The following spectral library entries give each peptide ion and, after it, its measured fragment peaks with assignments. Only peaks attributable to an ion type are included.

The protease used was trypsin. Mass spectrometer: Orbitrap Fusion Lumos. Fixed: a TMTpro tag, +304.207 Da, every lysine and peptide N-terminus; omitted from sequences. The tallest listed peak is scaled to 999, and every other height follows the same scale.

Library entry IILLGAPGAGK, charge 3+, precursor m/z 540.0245
155.081;242 <PG internal>
171.112;22 <LG internal>
226.118;130 <GAP internal>
227.175;14 <IL internal>
283.139;37 <GAPG internal>
284.196;17 <LLG internal>
305.214;70 <intact tag>
367.230;830 <y(5)++>
390.304;99 <a(1)>
402.748;17 <y(6)++>
418.299;349 <b(1)>
451.321;125 <y(1)>
490.334;12 <y(2)-H2O>
503.389;34 <a(2)>
508.342;564 <y(2)>
531.383;704 <b(2)>
579.379;345 <y(3)>
616.471;59 <a(3)>
618.391;17 <y(4)-H2O>
636.400;818 <y(4)>
644.467;999 <b(3)>
729.556;23 <a(4)>
733.453;433 <y(5)>
757.550;216 <b(4)>
814.572;569 <b(5)>
857.615;63 <a(6)>
885.608;265 <b(6)>
Chance of being right: 99%

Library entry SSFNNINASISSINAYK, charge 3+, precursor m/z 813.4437
186.087;85 <NA internal>
201.123;54 <SI internal>
228.133;79 <NI internal>
229.093;36 <NN internal>
255.108;148 <NAS-H2O internal>
273.118;34 <NAS internal>
299.170;34 <INA internal>
305.214;78 <intact tag>
386.201;46 <INAS internal>
392.245;87 <b(1)>
451.319;629 <y(1)>
479.278;153 <b(2)>
614.382;741 <y(2)>
626.346;223 <b(3)>
685.418;370 <y(3)>
740.388;362 <b(4)>
782.437;85 <y(4)-NH3>
799.461;696 <y(4)>
826.435;46 <a(5)>
837.404;88 <b(5)-NH3>
854.430;999 <b(5)>
912.545;121 <y(5)>
939.518;93 <a(6)>
967.514;566 <b(6)>
999.576;135 <y(6)>
1069.581;67 <y(7)-NH3>
1081.557;180 <b(7)>
1086.609;286 <y(7)>
1152.593;166 <b(8)>
1199.696;37 <y(8)>
1221.615;207 <b(9)-H2O>
1239.628;119 <b(9)>
1286.723;47 <y(9)>
1352.708;35 <b(10)>
Chance of being right: 99%

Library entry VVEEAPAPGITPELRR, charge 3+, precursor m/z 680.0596
155.082;104 <PG internal>
175.119;255 <y(1)>
222.655;95 <y(3)++>
229.118;40 <VE internal>
259.092;54 <EE internal>
268.165;101 <PGI internal>
305.215;63 <intact tag>
323.171;53 <PAPG internal>
335.703;120 <y(5)++>
369.213;97 <PGIT internal>
376.288;95 <a(1)>
386.226;57 <y(6)++>
404.283;397 <b(1)>
427.276;43 <y(3)-NH3>
444.303;112 <y(3)>
496.285;45 <PELR internal>
503.352;327 <b(2)>
511.294;163 <y(9)-NH3++>
519.806;915 <y(9)++>
555.324;56 <y(10)++>
603.851;340 <y(11)++>
632.395;538 <b(3)>
639.369;240 <y(12)++>
639.872;274 <y(12)++ isotope>
653.372;186 <y(5)-NH3>
670.399;265 <y(5)>
703.890;95 <y(13)++>
733.441;112 <a(4)>
754.422;106 <y(6)-NH3>
761.437;890 <b(4)>
771.447;128 <y(6)>
804.480;89 <a(5)>
814.465;57 <b(5)-H2O>
817.946;94 <y(15)++>
818.445;135 <y(15)++ isotope>
832.474;999 <b(5)>
1000.564;259 <b(7)>
1021.579;249 <y(9)-NH3>
1038.605;375 <y(9)>
1092.617;47 <y(10)-NH3>
1109.638;85 <y(10)>
1189.669;134 <y(11)-NH3>
1206.695;123 <y(11)>
Chance of being right: 99%